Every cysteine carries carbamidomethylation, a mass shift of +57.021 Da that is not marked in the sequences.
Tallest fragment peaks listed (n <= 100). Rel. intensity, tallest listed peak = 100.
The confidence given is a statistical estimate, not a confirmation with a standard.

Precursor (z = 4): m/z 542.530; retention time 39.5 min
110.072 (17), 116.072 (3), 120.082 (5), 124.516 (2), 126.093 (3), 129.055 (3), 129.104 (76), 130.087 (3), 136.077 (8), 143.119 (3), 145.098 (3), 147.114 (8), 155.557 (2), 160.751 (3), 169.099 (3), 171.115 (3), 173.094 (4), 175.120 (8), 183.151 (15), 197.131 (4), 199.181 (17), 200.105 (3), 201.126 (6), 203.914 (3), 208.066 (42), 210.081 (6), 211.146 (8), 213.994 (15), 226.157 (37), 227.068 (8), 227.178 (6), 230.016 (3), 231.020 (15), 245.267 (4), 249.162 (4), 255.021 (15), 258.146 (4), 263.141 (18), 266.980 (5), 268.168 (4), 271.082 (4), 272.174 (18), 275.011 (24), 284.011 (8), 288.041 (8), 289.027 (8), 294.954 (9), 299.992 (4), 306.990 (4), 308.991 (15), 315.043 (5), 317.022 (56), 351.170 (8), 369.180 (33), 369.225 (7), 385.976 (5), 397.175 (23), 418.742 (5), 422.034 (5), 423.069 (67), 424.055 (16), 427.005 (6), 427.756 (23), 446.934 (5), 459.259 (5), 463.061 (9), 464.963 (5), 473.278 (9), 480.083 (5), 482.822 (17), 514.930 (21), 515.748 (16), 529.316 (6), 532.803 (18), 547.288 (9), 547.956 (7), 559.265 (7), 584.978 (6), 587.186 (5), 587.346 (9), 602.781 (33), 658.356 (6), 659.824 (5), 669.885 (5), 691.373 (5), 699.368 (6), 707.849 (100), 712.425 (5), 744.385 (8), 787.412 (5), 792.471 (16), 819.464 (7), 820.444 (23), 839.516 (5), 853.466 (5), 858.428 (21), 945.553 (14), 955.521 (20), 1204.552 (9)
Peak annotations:
175.120 → y1
272.174 → y2
529.316 → y4
658.356 → y5
263.141 → y6+++
515.748 → y9++
559.265 → y10++
1204.552 → y11
602.781 → y11++
707.849 → y13++
514.930 → y14+++
547.288 → y15+++
584.978 → y16+++
227.068 → b2-H2O
397.175 → b4-H2O
945.553 → b9-H2O
473.278 → b9-H2O++
Rank 1: EDGLLPKPLSSGGEEEEKPR [99%]
Theoretical neutral mass: 2166.0804 Da
Matched intensity: 25%
Cleavages seen: 12 of 19
Taxon: Homo sapiens
Order taken from the database: E1-L4, P8-L9, G12-E14, E17-K18

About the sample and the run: The analysed material came from Homo sapiens. For digestion, trypsin was used. Fragmentation | HCD.